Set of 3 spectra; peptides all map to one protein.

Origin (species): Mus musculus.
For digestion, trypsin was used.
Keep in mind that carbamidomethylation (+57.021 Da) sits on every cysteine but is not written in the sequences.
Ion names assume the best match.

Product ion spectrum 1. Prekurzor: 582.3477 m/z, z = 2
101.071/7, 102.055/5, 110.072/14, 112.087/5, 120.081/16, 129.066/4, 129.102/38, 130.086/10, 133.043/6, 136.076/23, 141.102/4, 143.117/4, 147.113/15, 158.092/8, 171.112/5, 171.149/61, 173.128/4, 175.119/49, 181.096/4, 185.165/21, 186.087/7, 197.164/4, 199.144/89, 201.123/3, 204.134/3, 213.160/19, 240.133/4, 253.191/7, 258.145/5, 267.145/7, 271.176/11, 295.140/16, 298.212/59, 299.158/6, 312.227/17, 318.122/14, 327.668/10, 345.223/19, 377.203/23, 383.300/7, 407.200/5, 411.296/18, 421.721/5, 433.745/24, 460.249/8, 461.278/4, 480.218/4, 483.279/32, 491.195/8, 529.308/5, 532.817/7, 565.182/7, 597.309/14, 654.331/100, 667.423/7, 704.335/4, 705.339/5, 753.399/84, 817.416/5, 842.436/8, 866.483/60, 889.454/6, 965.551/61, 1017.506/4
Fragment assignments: y1 +R at 175.119 | y3 +AV at 345.223 | y4 +D at 460.249 | y5 +H at 597.309 | y5 2+ at 299.158 | y6 +G at 654.331 | y6 2+ at 327.668 | y7 +V at 753.399 | y7 2+ at 377.203 | y8 +L at 866.483 | y8 2+ at 433.745 | y9 +V at 965.551 | y9 2+ at 483.279 | y10 2+ +V at 532.817 | b2 +VV at 199.144 | b3 +V at 298.212 | b4 +L at 411.296 | y1-NH3 at 158.092 | a2 at 171.149 | a4 at 383.300 | internal AV-CO at 143.117 | internal AV at 171.112 | internal VL-CO at 185.165 | internal VL at 213.160 | internal VVL at 312.227 | immonium H at 110.072 | immonium R-NH3 at 112.087
Peptide call: VVVLVGHDAVR - 0.99

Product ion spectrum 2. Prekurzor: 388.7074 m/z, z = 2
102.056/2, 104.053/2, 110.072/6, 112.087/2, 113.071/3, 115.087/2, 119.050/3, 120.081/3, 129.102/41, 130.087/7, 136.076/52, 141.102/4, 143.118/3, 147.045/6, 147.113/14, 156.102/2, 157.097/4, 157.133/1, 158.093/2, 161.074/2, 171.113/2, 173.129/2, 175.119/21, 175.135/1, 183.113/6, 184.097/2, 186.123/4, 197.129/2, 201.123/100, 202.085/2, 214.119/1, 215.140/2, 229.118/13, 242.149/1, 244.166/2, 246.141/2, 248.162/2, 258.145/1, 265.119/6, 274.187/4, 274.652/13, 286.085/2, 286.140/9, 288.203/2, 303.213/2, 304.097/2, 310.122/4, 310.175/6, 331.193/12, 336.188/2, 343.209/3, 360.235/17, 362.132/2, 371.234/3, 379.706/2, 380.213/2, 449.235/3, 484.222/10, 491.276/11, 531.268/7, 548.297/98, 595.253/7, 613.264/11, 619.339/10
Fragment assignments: y1 +R at 175.119 | y2 +K at 303.213 | y3 +G at 360.235 | y4 +M at 491.276 | y4 2+ at 246.141 | y5 +G at 548.297 | y5 2+ at 274.652 | y6 2+ +L at 331.193 | b2 +DL at 229.118 | b3 +G at 286.140 | y1-NH3 at 158.093 | y3-NH3 at 343.209 | y5-NH3 at 531.268 | a2 at 201.123 | a3 at 258.145 | precursor-H2O 2+ at 379.706 | internal LG-CO at 143.118 | internal LG at 171.113 | internal GK at 186.123 | immonium M at 104.053 | immonium R-NH3 at 112.087
Peptide call: DLGMGKR - 0.99

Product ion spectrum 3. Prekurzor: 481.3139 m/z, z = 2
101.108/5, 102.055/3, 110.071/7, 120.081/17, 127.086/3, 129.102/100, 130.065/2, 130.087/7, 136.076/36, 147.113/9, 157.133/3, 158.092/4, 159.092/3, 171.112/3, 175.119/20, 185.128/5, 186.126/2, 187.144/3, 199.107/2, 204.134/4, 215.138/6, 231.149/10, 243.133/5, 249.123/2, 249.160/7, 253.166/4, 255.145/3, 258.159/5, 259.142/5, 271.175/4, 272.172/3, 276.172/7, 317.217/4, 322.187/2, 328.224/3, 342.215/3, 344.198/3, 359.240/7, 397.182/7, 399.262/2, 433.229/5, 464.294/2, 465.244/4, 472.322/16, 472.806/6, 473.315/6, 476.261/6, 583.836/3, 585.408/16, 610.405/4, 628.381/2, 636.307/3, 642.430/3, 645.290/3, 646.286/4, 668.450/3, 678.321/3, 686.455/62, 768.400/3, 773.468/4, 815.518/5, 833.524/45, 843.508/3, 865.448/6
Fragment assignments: y1 +R at 175.119 | y3 +AL at 359.240 | y4 +L at 472.322 | y5 +L at 585.408 | y6 +T at 686.455 | y7 +F at 833.524 | b2 +KF at 276.172 | y1-NH3 at 158.092 | y2-NH3 at 271.175 | y3-NH3 at 342.215 | y6-H2O at 668.450 | y7-H2O at 815.518 | b2-H2O at 258.159 | b2-NH3 at 259.142 | a1 at 101.108 | internal LA-CO at 157.133 | internal LA at 185.128 | internal TL-CO at 187.144 | internal TL at 215.138 | internal FT at 249.123 | internal TLL at 328.224 | internal TLLA at 399.262 | immonium F at 120.081
Peptide call: KFTLLALR - 0.99

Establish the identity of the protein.
Cytochrome P450 2S1 (Cyp2s1, Q9DBX6).

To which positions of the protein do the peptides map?
VVVLVGHDAVR (79-89), KFTLLALR (130-137), DLGMGKR (138-144).

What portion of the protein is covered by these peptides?
5% of the sequence (26 out of 501 residues).